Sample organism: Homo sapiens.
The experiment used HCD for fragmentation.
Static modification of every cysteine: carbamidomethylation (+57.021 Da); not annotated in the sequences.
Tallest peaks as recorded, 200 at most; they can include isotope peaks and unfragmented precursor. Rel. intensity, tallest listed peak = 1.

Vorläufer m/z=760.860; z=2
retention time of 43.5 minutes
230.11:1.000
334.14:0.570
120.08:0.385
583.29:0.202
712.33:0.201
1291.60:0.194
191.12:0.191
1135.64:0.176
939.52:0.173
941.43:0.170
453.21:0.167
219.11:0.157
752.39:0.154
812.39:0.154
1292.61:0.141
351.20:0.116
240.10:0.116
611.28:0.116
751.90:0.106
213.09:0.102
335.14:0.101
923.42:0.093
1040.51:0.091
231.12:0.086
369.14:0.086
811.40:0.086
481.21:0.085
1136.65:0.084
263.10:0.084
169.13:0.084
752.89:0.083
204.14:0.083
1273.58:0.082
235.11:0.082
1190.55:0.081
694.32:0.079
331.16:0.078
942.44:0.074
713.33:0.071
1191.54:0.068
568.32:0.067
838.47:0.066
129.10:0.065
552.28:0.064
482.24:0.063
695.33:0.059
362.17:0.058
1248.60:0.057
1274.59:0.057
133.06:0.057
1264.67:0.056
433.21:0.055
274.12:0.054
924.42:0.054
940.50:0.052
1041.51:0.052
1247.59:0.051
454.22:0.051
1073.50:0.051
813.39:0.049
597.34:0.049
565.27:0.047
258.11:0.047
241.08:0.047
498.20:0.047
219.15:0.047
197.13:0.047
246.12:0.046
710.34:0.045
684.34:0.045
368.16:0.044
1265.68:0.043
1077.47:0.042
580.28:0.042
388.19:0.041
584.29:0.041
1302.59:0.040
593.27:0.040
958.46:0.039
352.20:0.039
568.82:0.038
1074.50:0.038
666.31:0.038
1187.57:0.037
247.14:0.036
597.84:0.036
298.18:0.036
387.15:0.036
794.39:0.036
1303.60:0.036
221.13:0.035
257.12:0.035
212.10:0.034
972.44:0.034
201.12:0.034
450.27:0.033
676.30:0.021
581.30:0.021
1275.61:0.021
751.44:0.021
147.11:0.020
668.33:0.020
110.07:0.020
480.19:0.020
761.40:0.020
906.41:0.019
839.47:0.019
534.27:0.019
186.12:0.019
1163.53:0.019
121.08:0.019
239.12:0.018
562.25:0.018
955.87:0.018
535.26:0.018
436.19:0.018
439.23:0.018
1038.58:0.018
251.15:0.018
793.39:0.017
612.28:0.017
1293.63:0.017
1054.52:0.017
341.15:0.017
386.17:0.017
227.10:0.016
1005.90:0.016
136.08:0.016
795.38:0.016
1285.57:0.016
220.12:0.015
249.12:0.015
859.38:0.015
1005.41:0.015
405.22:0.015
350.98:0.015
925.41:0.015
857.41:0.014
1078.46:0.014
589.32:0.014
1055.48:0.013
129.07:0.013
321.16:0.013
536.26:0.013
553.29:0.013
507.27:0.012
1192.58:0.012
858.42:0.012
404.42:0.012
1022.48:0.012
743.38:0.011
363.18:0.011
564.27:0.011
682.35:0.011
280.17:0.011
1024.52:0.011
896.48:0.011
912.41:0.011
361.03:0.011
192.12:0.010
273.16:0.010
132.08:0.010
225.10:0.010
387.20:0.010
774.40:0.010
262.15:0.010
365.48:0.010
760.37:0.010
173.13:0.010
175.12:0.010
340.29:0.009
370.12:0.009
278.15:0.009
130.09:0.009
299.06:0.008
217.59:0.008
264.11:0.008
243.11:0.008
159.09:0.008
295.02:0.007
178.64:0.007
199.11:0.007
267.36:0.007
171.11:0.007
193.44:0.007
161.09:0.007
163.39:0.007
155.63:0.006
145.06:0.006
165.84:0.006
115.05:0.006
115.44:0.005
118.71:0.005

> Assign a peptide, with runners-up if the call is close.
FADFVEGSSHLTPN 0.90

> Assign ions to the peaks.
y1 133.06; y2 230.11; y3 331.16; y5 581.30; y6 668.33; y8 812.39; y9 941.43; y10 1040.51; y11 1187.57; y12 1302.59; b2 219.11; b3 334.14; b4 481.21; b5 580.28; b10 1077.47; b11 1190.55; b12 1291.60; y1-H2O 115.05; y2-H2O 212.10; y2-NH3 213.09; y5-NH3 564.27; y8-H2O 794.39; y9-H2O 923.42; y10-H2O 1022.48; y12-NH3 1285.57; b12-H2O 1273.58; a2 191.12; a4 453.21; a5 552.28; internal-GS 145.06; internal-TP-CO 171.11; internal-TP 199.11; internal-FV-CO 219.15; internal-SH 225.10; internal-DF-CO 235.11; internal-FV 247.14; internal-HL 251.15; internal-DF 263.10; internal-DFV 362.17; internal-ADFV 433.21; internal-SHLT 439.23; imm H 110.07; imm F 120.08; imm F isotope 121.08; a2 isotope 192.12; b2 isotope 220.12; y2 isotope 231.12; internal-DF isotope 264.11; b3 isotope 335.14; internal-DFV isotope 363.18; a5 isotope 553.29; y8 isotope 813.39; y9-H2O isotope 924.42; y9 isotope 942.44; y10 isotope 1041.51; b12-H2O isotope 1274.59; b12 isotope 1292.61; y12 isotope 1303.60